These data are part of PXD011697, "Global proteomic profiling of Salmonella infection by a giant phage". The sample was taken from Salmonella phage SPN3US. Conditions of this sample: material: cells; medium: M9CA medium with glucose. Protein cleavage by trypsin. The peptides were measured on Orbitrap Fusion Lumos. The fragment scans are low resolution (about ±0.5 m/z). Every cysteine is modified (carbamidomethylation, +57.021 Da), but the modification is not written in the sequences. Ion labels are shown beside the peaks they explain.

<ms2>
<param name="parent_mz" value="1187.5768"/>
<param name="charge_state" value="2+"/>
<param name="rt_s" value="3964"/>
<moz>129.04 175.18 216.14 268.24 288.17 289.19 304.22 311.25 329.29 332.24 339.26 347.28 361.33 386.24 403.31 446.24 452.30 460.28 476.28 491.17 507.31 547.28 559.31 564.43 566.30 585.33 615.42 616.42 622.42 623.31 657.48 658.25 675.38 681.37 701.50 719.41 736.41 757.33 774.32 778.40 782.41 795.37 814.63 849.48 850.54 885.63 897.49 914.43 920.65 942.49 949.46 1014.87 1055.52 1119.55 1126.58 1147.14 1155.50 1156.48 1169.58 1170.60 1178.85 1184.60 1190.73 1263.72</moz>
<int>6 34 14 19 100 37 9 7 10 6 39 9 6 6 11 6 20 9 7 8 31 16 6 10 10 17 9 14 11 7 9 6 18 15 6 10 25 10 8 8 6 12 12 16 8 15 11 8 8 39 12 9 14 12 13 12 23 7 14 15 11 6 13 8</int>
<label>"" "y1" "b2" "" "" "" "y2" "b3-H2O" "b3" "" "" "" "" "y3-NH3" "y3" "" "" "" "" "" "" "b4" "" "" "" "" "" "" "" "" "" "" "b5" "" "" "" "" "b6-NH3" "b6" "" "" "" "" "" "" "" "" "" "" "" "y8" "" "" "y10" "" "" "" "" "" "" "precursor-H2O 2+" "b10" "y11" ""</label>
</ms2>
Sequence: NTLW[+31.9898]QVGTDHAGIATQM[+15.9949]VVER
Certainty: 0.90
Other contenders: nothing close
Modifications: dioxidation on W4 and oxidation on M17
Elemental formula: C100H160N30O35S
Precursor mass error: +0.3 ppm
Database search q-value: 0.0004
Residues the ladder does not order: N1-T2, G7-H10, G12-I13, A14-V18